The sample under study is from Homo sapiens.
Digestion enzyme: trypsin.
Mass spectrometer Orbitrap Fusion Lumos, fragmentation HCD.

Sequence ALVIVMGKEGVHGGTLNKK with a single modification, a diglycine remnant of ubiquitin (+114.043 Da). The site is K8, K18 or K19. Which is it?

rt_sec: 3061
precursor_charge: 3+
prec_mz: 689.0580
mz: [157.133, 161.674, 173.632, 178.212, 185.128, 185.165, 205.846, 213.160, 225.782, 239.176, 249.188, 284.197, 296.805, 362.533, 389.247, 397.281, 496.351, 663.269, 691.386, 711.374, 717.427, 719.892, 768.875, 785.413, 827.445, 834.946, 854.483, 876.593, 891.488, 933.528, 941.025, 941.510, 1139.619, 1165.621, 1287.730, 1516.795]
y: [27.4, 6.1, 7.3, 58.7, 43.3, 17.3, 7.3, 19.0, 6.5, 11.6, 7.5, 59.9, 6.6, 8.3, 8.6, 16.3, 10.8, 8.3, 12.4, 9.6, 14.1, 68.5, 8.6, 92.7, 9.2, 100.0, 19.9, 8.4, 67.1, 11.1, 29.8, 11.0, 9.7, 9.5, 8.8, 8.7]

ALVIVMGK(+114.04)EGVHGGTLNKK, modified at K8. Localization to K8 is in line with y8 at 854.483 and y11 at 1139.619; localization to K18 is not. The ion evidence from y8 at 854.483 and y11 at 1139.619 matches a modified K8 and not a modification on K19.

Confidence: confident
Labelled peaks: 834.946 = y15++, 785.413 = y14++, 719.892 = y13++, 891.488 = y16++, 284.197 = b3, 185.128 = b2, 941.025 = y17++, 157.133 = a2, 854.483 = y8, 213.160 = int. LV, 185.165 = int. LV-CO, 397.281 = b4, 717.427 = y7, 691.386 = y12++, 496.351 = b5, 1139.619 = y11, 711.374 = y13-NH3++, 389.247 = y3